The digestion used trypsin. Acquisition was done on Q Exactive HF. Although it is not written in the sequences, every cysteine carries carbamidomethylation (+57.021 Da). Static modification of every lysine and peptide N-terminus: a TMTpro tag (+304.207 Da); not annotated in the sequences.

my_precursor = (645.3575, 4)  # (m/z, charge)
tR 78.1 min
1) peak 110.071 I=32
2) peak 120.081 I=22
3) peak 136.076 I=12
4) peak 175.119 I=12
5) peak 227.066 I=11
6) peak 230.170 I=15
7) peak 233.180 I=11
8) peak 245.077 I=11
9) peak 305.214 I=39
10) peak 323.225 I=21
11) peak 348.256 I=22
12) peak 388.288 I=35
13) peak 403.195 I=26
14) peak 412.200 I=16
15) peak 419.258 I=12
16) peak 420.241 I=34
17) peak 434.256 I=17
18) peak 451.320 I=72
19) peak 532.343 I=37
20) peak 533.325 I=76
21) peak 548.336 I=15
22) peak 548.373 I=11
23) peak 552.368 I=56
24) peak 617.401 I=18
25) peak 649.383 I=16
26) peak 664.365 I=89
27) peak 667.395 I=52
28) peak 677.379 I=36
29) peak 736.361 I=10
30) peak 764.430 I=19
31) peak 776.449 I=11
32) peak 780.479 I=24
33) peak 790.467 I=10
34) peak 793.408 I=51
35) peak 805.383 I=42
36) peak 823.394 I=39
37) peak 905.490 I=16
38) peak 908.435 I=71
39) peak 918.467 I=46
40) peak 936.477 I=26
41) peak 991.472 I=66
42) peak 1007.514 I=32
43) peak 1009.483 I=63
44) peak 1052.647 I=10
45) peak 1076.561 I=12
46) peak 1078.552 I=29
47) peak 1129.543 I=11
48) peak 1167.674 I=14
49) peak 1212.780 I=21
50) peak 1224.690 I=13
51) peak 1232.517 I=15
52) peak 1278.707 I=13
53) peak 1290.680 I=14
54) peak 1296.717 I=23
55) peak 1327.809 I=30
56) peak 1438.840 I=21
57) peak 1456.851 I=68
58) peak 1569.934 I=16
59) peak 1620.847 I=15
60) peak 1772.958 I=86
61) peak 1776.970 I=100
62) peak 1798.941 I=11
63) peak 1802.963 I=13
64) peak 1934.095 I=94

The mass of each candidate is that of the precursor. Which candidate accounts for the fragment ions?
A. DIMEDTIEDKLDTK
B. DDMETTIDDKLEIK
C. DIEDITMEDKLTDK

A: DIMEDTIEDKLDTK.

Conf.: confident
Assigned peaks: 664.365 b3 | 533.325 b2 | 451.320 y1 | 908.435 b5 | 1456.851 y7 | 991.472 b6-H2O | 1009.483 b6 | 552.368 y2 | 667.395 y3 | 793.408 b4 | 305.214 intact tag | 677.379 internal EDK | 420.241 b1 | 1327.809 y6 | 780.479 y4 | 1438.840 y7-H2O | 1212.780 y5 | 1569.934 y8 | 649.383 y3-H2O | 548.336 internal DK | 245.077 internal ED | 227.066 internal ED-H2O | 776.449 internal DKLD | 1798.941 b10 | 790.467 internal IEDK